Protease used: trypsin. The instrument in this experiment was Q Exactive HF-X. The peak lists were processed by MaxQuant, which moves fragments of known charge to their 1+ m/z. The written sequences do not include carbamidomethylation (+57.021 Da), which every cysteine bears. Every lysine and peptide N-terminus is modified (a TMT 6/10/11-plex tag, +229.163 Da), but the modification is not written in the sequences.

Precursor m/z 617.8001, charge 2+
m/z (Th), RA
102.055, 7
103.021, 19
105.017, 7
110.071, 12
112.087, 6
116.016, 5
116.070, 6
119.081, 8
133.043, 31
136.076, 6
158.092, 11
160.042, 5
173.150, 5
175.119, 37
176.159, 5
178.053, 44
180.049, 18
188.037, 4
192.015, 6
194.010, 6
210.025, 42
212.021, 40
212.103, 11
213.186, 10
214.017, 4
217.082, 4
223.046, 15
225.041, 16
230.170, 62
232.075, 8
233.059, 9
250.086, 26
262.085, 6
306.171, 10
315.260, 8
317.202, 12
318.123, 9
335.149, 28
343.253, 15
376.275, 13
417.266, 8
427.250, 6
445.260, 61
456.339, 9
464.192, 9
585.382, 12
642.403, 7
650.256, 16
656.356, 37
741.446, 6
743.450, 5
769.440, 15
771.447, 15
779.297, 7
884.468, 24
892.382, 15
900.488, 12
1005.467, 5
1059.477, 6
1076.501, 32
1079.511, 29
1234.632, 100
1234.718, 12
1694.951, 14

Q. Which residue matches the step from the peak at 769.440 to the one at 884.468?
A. The interval measures 115.028 and matches aspartate (D), residue mass 115.027.

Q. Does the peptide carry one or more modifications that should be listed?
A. None.

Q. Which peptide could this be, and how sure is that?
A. SQPNLDTCA
Probability correct: 99%
Other possibilities: none

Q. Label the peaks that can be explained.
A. 133.043 (immonium C(cam)), 230.170 (tag ion), 232.075 (y2-H2O), 250.086 (y2), 317.202 (b1), 417.266 (a2), 427.250 (b2-H2O), 445.260 (b2), 656.356 (b4), 741.446 (a5), 769.440 (b5), 884.468 (b6)